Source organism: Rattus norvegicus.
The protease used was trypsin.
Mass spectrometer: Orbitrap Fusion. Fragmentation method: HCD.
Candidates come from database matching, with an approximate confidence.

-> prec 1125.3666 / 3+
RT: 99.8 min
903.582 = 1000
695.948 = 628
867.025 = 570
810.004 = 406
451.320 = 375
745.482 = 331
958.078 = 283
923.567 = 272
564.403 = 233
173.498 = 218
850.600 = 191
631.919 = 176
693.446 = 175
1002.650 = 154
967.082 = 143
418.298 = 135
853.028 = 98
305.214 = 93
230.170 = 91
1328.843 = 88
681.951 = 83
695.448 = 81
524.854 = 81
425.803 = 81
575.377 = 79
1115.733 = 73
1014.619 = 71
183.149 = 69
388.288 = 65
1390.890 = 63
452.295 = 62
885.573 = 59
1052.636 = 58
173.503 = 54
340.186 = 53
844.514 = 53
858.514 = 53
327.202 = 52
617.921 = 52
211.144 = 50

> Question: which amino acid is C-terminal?
K, lysine.

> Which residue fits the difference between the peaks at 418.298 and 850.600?
The match is lysine (K) with a TMTpro tag: gap 432.302, residue mass 432.302.

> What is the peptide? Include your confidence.
* [+304.2071]-IK[+304.2071]PTTLQVENISIGGVLVPLELK[+304.2071], high

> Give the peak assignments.
y1 = 451.32, y2 = 564.40, y3 = 693.45, y5 = 903.58, y5²⁺ = 452.30, y6 = 1002.65, y7 = 1115.73, y10 = 1328.84, b1 = 418.30, b2 = 850.60, b2²⁺ = 425.80, b4²⁺ = 524.85, b5²⁺ = 575.38, b6²⁺ = 631.92, b7 = 1390.89, b7²⁺ = 695.95, b8²⁺ = 745.48, b9²⁺ = 810.00, b10²⁺ = 867.03, b11²⁺ = 923.57, b12²⁺ = 967.08, y5-H2O = 885.57, b10-NH3²⁺ = 858.51, b12-H2O²⁺ = 958.08, b13-H2O²⁺ = 1014.62, int PL-CO = 183.15, int PL = 211.14, int IGGV = 327.20, int PLE = 340.19, tag ion = 305.21

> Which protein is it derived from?
CB1 cannabinoid receptor-interacting protein 1 (Cnrip1, Q5M7A7), residues 52 to 74; the same sequence is also encoded elsewhere (other genes: 1).

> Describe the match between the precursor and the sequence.
Theoretical m/z 1125.3667; mass error -0.1 ppm.